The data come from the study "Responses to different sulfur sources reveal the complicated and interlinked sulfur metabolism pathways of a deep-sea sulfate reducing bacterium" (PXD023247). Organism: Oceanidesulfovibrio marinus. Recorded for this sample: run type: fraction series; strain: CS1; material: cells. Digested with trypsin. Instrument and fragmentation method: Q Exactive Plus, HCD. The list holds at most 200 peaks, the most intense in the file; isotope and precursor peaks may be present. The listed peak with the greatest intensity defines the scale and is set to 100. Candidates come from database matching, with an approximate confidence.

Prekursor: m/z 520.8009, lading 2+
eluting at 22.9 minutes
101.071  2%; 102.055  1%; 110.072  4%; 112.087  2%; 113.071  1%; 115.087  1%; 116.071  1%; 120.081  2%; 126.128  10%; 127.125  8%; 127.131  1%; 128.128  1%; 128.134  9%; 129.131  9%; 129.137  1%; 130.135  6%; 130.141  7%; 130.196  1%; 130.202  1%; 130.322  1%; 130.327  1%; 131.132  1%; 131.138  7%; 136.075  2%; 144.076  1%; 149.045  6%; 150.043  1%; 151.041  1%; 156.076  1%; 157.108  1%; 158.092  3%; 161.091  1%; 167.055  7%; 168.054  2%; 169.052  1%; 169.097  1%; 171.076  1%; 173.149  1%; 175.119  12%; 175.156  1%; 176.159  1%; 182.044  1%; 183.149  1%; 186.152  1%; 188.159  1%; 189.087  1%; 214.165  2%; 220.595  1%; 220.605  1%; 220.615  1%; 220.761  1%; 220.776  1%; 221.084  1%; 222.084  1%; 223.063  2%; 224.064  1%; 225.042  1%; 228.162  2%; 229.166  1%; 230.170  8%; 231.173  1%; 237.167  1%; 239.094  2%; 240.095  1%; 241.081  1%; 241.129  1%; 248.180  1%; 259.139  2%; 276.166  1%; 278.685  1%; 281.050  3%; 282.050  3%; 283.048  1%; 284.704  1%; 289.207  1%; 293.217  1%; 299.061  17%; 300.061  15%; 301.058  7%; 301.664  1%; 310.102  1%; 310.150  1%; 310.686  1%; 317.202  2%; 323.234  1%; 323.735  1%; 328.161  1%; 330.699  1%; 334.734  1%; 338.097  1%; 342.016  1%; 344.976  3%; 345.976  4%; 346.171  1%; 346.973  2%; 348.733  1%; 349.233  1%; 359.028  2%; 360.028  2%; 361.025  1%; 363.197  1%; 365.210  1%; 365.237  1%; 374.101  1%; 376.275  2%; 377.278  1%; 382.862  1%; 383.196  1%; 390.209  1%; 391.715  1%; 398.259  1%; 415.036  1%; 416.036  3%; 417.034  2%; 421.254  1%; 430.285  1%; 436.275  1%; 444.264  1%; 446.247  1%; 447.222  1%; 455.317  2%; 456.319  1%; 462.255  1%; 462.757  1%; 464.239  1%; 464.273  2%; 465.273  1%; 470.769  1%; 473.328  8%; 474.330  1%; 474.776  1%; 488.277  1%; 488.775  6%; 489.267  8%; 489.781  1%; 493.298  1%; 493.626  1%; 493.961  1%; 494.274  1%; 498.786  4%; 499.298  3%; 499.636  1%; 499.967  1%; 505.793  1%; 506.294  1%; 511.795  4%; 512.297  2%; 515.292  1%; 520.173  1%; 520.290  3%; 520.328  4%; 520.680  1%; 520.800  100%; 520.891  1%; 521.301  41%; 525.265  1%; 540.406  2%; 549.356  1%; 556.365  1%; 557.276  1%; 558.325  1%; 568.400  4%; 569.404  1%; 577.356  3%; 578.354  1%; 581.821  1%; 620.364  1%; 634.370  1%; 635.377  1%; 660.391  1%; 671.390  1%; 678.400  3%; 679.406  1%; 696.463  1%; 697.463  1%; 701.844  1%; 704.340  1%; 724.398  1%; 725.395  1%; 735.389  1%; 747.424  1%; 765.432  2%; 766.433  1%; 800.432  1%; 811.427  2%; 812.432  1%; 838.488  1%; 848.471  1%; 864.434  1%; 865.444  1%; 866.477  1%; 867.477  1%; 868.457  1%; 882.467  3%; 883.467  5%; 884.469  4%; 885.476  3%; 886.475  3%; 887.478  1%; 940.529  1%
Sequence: [+229.1629]-SFITSTR - 99%
Modified residues: a TMT 6/10/11-plex tag on the N-terminus
Theoretical neutral mass: 1039.5865 Da
Precursor mass error: +0.7 ppm
Cleavages seen: 6 of 6
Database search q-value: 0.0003
Residues whose order the peaks leave open: none
Peak labels:
ion	m/z
y1 +R	175.119
y2 +T	276.166
y3 +S	363.197
y6 +FIT	724.398
b1 +[+229.1629]-S	317.202
b2 +F	464.273
b3 +I	577.356
b4 +T	678.400
b5 +S	765.432
b6 +T	866.477
y1-H2O	157.108
y1-NH3	158.092
y2-NH3	259.139
y3-NH3	346.171
y4-NH3	447.222
b4-H2O	660.391
b5-H2O	747.424
b6-H2O	848.471
a1	289.207
a2	436.275
a3	549.356
a6	838.488
precursor-H2O^2	511.795
precursor^2	520.800
R-NH3 immonium	112.087
F immonium	120.081
cleaved tag	230.170
reporter	126.128
reporter	127.125
reporter	127.131
reporter	128.128
reporter	128.134
reporter	129.131
reporter	129.137
reporter	130.135
reporter	130.141
reporter	131.132
reporter	131.138
cleaved tag 13C	231.173
b2 13C	465.273
precursor-H2O^2 13C	512.297
precursor^2 13C	521.301
b3 13C	578.354
b4 13C	679.406
y6 13C	725.395
b5 13C	766.433
b6 13C	867.477